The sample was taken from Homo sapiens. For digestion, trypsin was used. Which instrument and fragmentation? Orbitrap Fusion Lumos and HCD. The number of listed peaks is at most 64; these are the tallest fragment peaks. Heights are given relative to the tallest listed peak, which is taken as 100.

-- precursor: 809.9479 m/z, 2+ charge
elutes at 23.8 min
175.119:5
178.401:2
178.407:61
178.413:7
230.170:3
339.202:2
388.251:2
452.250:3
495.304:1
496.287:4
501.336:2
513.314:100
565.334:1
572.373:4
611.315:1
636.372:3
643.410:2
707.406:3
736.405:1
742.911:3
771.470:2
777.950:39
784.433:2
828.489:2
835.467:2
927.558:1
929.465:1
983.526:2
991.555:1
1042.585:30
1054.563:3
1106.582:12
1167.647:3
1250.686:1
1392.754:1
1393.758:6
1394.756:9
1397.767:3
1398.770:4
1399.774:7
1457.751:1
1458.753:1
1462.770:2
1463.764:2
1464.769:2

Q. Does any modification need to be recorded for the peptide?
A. Yes. What should be reported: a TMTpro tag on the N-terminus and oxidation on M1.

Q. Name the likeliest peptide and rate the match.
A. [+304.2071]-M[+15.9949]LAAQGVDPGLAR [firm, 99%]

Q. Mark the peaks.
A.
| m/z | ion |
|---|---|
| 175.119 | y1 |
| 513.314 | y5 |
| 784.433 | y8 |
| 983.526 | y10 |
| 1054.563 | y11 |
| 1167.647 | y12 |
| 452.250 | b1 |
| 565.334 | b2 |
| 636.372 | b3 |
| 707.406 | b4 |
| 835.467 | b5 |
| 991.555 | b7 |
| 1106.582 | b8 |
| 496.287 | y5-NH3 |
| 611.315 | y6-NH3 |
| 501.336 | b2-CH4SO |
| 572.373 | b3-CH4SO |
| 643.410 | b4-CH4SO |
| 771.470 | b5-CH4SO |
| 828.489 | b6-CH4SO |
| 927.558 | b7-CH4SO |
| 1042.585 | b8-CH4SO |
| 777.950 | p-CH4SO²⁺ |
| 339.202 | PGLA internal |

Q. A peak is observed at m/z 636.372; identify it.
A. Peak m/z 636.372 -> b3: the first 3 residues (MLA), charge 1+.

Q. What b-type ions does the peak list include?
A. b1, b2, b3, b4, b5, b7 and b8.

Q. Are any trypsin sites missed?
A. Missed sites: 0.

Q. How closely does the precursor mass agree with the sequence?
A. Calculation gives m/z 809.9489, hence an error of -1.3 ppm.